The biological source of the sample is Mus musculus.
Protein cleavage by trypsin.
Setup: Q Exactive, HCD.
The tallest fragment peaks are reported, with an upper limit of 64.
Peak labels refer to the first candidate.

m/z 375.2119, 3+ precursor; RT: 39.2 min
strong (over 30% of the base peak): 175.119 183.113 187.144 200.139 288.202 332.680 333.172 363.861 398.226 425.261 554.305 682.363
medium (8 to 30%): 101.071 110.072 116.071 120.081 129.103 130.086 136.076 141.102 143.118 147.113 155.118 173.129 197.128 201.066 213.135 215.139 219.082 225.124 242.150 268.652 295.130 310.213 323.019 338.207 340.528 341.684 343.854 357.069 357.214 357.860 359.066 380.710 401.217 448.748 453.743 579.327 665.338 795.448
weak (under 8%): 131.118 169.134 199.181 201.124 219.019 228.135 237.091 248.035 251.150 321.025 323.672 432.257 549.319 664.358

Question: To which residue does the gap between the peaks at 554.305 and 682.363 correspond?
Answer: The two peaks differ by 128.058; this matches glutamine (Q), residue mass 128.059.

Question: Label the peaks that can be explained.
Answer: 101.071 is Imm-Q | 110.072 is Imm-H | 175.119 is y1 | 187.144 is int(LT-CO) | 197.128 is int(LT-H2O) | 200.139 is a2 | 213.135 is y3 2+ | 215.139 is int(LT) | 228.135 is b2 | 242.150 is int(LQ) | 251.150 is int(HL) | 268.652 is y4-H2O 2+ | 288.202 is y2 | 332.680 is y5-H2O 2+ | 333.172 is y5-NH3 2+ | 341.684 is y5 2+ | 398.226 is y6 2+ | 425.261 is y3 | 448.748 is y7 2+ | 554.305 is y4 | 664.358 is y5-H2O | 665.338 is y5-NH3 | 682.363 is y5 | 795.448 is y6

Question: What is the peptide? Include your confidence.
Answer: NLTLQEHLR [high]

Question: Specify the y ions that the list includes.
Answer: y1, y2, y3, y4, y5, y6 and y7.

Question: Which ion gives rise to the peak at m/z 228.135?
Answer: The ion b2 accounts for m/z 228.135: the first 2 residues (NL), charge 1+.

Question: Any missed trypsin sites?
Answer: There are none.

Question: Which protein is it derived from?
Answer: Centrosomal protein of 85 kDa (Cep85, Q8BMK0), residues 645 to 653.